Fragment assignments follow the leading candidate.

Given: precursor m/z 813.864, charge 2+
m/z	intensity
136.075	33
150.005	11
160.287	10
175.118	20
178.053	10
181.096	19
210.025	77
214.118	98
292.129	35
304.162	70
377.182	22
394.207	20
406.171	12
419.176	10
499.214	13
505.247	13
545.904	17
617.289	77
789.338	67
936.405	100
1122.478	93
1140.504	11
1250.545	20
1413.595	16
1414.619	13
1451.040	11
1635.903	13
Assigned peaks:
mz,ion
175.118,y1 +R
304.162,y2 +E
617.289,y5 +TPD
789.338,y7 +GD
936.405,y8 +F
1122.478,y9 +W
1250.545,y10 +Q
1413.595,y11 +Y
214.118,b2 +VN
377.182,b3 +Y
499.214,y4-NH3
292.129,internal YQ
406.171,internal NYQ
136.075,imm Y
Suggested sequence: VNYQWFGDTPDER
Confidence: 99%
Elemental formula: C73H99N19O24 | Calculated mass: 1625.7110 Da | Explained intensity: 74% | Cleavages seen: 8 of 12 | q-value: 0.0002 | Measured neutral mass: 1625.713 Da | Order not fixed by the main ion series: V1-N2, G7-D8, T9-D11

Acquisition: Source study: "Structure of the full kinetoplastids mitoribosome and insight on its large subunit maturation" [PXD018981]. The study covers Leishmania tarentolae and Trypanosoma cruzi cruzi. The peptides come from proteins digested with trypsin. Acquisition instrument: Q Exactive.